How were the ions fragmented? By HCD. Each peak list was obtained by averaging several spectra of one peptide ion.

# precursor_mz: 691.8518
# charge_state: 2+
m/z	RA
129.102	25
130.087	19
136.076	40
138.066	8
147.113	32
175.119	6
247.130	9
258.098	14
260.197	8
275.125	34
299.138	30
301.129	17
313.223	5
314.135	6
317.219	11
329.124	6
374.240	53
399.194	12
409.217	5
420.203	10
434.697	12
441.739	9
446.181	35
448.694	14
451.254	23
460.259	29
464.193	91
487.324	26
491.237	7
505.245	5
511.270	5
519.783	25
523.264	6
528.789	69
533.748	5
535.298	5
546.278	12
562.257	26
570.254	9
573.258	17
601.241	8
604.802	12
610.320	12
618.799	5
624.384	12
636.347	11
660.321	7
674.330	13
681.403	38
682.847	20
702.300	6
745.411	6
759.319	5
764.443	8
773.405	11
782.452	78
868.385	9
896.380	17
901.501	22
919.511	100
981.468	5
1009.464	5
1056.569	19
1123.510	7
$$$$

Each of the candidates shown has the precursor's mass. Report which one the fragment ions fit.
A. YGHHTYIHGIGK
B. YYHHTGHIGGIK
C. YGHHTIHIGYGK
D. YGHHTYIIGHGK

B (YYHHTGHIGGIK). The number of matched b and y ions is 10 for A, 23 for B, 3 for C and 5 for D.

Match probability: 99%
Identified fragments:
y1-H2O+: 129.102
y1-NH3+: 130.087
imm(Y): 136.076
y1+: 147.113
int HH-CO: 247.130
y2+: 260.197
int HH: 275.125
a2+: 299.138
int YH: 301.129
y3+: 317.219
y4+: 374.240
int TGHI: 409.217
b3-H2O+: 446.181
b7++: 448.694
y9-H2O++: 451.254
y9++: 460.259
b3+: 464.193
y5+: 487.324
y10-H2O++: 519.783
y10++: 528.789
b9++: 533.748
b10++: 562.257
y11++: 610.320
b11++: 618.799
y6+: 624.384
y7+: 681.403
prec-H2O++: 682.847
b5+: 702.300
b6+: 759.319
y8-H2O+: 764.443
y8+: 782.452
a7+: 868.385
b7+: 896.380
y9-H2O+: 901.501
y9+: 919.511
a8+: 981.468
b8+: 1009.464
y10+: 1056.569
b10+: 1123.510